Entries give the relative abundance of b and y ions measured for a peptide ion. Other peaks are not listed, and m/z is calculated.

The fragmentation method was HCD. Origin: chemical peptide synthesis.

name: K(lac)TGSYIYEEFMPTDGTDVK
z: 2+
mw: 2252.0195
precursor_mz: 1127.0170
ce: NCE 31
# M/Z	height	Ion
147.113	9	y1
246.181	17	y2
302.171	30	b2
359.193	10	b3
361.208	9	y3
446.225	13	b4
462.256	4	y4
482.226	1	y9++
519.277	39	y5
609.288	16	b5
634.304	7	y6
722.372	18	b6
735.352	7	y7
766.335	2	y13++
832.405	100	y8
885.435	2	b7
963.445	40	y9
1014.478	2	b8
1110.514	21	y10
1143.520	4	b9
1239.556	19	y11
1290.589	6	b10
1368.599	18	y12
1421.629	1	b11
1531.662	28	y13
1619.730	1	b13
1644.746	9	y14
1807.809	3	y15
$$$$

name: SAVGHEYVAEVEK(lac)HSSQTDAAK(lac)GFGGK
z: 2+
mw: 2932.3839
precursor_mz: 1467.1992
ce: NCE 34
# M/Z	height	Ion
261.156	36	y3
408.224	22	y4
452.225	27	b5
465.246	100	y5
581.268	75	b6
665.362	52	y6
736.399	31	y7
744.331	64	b7
807.436	58	y8
843.400	65	b8
914.437	19	b9
922.463	19	y9
1043.479	19	b10
1462.692	22	y14
1471.706	23	b13
$$$$

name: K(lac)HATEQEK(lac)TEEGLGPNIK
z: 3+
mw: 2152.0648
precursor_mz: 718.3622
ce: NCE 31
# M/Z	height	Ion
147.113	62	y1
260.197	31	y2
338.182	35	b2
409.219	13	b3
448.709	2	b7++
471.293	38	y4
510.267	23	b4
528.314	100	y5
599.291	7	b9++
629.338	15	y11++
639.310	35	b5
641.398	14	y6
698.420	54	y7
756.844	3	b12++
767.368	35	b6
813.386	1	b13++
827.462	55	y8
896.411	25	b7
908.452	2	y16++
956.505	12	y9
1003.987	10	b17++
1057.552	34	y10
1096.527	20	b8
1197.575	11	b9
1257.668	13	y11
1326.617	6	b10
1386.711	1	y12
1512.681	1	b12
$$$$

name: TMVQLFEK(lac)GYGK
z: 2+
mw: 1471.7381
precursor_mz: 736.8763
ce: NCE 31
# M/Z	height	Ion
147.113	14	y1
204.134	22	y2
233.095	100	b2
332.164	22	b3
367.198	18	y3
424.219	37	y4
450.727	1	y7++
460.222	11	b4
525.270	2	b8++
573.307	7	b5
624.335	28	y5
635.313	2	b10++
686.352	3	y11++
720.375	6	b6
753.378	24	y6
849.417	3	b7
900.446	48	y7
1013.530	49	y8
1049.534	1	b8
1141.589	22	y9
1240.657	18	y10
1269.618	1	b10
$$$$

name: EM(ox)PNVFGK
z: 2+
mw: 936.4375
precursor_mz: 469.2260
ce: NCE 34
# M/Z	height	Ion
147.113	53	y1
204.134	50	y2
277.085	10	b2
331.187	22	y6++
351.203	60	y3
450.271	18	y4
564.314	18	y5
661.367	100	y6
$$$$

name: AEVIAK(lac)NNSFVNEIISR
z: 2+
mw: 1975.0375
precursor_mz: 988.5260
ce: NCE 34
# M/Z	height	Ion
175.119	66	y1
201.087	91	b2
262.151	28	y2
300.155	98	b3
375.235	34	y3
413.239	22	b4
484.277	11	b5
488.319	32	y4
617.362	13	y5
731.405	39	y6
830.473	23	y7
977.541	27	y8
1064.573	37	y9
1178.616	42	y10
1245.647	18	b11
1292.659	100	y11
1492.775	56	y12
1563.812	66	y13
1676.897	9	y14
$$$$

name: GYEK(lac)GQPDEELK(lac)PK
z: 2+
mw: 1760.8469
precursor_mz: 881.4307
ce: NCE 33
# M/Z	height	Ion
147.113	8	y1
221.092	20	b2
244.166	43	y2
350.135	9	b3
444.282	22	y3
514.269	4	y8++
550.251	14	b4
557.366	11	y4
607.272	4	b5
686.408	6	y5
735.331	6	b6
815.451	8	y6
930.478	3	y7
1027.531	100	y8
1155.589	3	y9
1212.611	40	y10
1412.727	8	y11
$$$$

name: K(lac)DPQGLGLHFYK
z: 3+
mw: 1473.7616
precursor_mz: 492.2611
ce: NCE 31
# M/Z	height	Ion
147.113	29	y1
297.655	9	y4++
299.645	4	b5++
310.176	24	y2
316.150	70	b2
354.197	2	y5++
356.187	3	b6++
382.708	10	y6++
413.203	3	b3
439.250	5	y7++
441.240	1	b8++
457.245	32	y3
467.761	6	y8++
509.769	2	b9++
531.790	3	y9++
541.262	2	b4
580.317	100	y10++
583.304	1	b10++
594.303	25	y4
598.283	21	b5
637.830	6	y11++
707.388	5	y5
711.367	2	b6
764.409	37	y6
768.389	6	b7
877.493	4	y7
881.473	1	b8
934.515	43	y8
1062.573	8	y9
1159.626	1	y10
1165.600	1	b10
$$$$

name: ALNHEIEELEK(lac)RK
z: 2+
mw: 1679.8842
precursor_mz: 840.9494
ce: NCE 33
# M/Z	height	Ion
147.113	100	y1
185.128	16	b2
436.230	9	b4
565.273	26	b5
678.357	26	b6
807.400	22	b7
936.442	35	b8
1049.526	19	b9
1178.569	21	b10
1378.685	17	b11
1534.786	18	b12
$$$$

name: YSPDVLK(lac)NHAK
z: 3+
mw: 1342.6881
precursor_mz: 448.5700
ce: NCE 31
# M/Z	height	Ion
147.113	61	y1
218.150	14	y2
251.103	45	b2
335.188	6	y5++
348.155	1	b3
355.209	9	y3
391.730	14	y6++
441.264	10	y7++
469.252	18	y4
498.777	19	y8++
547.304	100	y9++
562.251	1	b5
590.820	18	y10++
599.299	4	b10++
669.368	44	y5
675.335	1	b6
782.452	36	y6
881.520	19	y7
989.494	1	b8
996.547	24	y8
$$$$

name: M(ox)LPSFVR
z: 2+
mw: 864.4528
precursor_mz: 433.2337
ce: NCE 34
# M/Z	height	Ion
175.119	20	y1
261.127	3	b2
274.187	2	y2
303.174	6	y5++
358.180	1	b3
421.256	5	y3
508.288	16	y4
605.341	100	y5
718.425	3	y6
$$$$